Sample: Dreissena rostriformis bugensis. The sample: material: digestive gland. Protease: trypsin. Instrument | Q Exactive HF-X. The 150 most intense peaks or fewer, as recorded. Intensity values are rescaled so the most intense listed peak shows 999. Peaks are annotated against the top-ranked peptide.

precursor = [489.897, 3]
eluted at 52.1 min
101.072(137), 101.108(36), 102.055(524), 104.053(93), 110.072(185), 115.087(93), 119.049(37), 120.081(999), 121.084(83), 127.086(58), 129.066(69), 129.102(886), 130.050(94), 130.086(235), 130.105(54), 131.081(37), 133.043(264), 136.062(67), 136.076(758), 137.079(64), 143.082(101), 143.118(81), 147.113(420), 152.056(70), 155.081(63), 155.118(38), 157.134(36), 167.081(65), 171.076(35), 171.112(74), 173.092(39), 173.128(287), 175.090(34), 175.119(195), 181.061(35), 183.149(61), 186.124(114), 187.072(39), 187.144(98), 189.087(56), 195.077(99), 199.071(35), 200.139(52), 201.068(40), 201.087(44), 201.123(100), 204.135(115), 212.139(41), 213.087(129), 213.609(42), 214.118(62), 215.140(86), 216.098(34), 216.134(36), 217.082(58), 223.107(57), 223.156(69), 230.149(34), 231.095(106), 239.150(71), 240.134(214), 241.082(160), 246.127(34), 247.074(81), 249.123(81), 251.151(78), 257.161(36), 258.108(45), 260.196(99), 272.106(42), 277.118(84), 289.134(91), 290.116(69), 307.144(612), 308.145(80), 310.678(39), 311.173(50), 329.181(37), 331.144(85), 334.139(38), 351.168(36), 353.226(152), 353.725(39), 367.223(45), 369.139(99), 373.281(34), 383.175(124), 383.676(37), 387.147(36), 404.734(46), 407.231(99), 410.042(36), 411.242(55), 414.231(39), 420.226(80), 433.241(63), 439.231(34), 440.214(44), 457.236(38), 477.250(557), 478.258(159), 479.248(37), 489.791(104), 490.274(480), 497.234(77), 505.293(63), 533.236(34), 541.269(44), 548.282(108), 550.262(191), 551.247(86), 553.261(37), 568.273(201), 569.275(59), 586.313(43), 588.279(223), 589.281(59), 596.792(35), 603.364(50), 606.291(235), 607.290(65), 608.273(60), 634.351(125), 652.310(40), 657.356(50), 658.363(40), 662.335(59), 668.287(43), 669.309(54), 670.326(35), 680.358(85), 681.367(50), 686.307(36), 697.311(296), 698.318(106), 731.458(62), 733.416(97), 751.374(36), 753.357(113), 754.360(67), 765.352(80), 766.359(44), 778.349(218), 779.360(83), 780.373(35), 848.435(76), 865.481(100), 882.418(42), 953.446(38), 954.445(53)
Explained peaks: [(147.113, "y1"), (307.144, "y2"), (420.226, "y3"), (477.250, "y4"), (606.291, "y5"), (753.357, "y6"), (953.446, "y8"), (541.269, "y9^2"), (387.147, "b3"), (129.102, "y1-18"), (130.086, "y1-17"), (289.134, "y2-18"), (290.116, "y2-17"), (588.279, "y5-18"), (596.792, "y10-17^2"), (241.082, "b2-18"), (369.139, "b3-18"), (497.234, "b4-18"), (249.123, "b4-18^2"), (568.273, "b5-18"), (697.311, "b6-18"), (102.055, "a1"), (231.095, "a2"), (311.173, "internal KAE-18"), (329.181, "internal KAE"), (331.144, "internal GLC[+57.0215]"), (334.139, "internal FEG"), (101.072, "Q immonium"), (101.108, "K immonium"), (120.081, "F immonium"), (133.043, "C(cam) immonium"), (121.084, "F immonium iso1"), (130.105, "y1-18 iso1"), (308.145, "y2 iso1"), (569.275, "b5-18 iso1"), (589.281, "y5-18 iso1"), (607.290, "y5 iso1"), (698.318, "b6-18 iso1"), (754.360, "y6 iso1")]
Peptide call: EEQKAEFEGLC[+57.0215]K (confident, 99%)
PTMs: carbamidomethylation on C11; Elemental formula: C62H98N16O23S; Theoretical neutral mass: 1466.6711 Da; Share of listed intensity explained: 45%; From protein: Histidine kinase/HSP90-like ATPase domain-containing protein (DPMN_094843, A0A9D4L5F0); Location: 552-563; Order not shown by the fragments: E1-Q3, A5-E6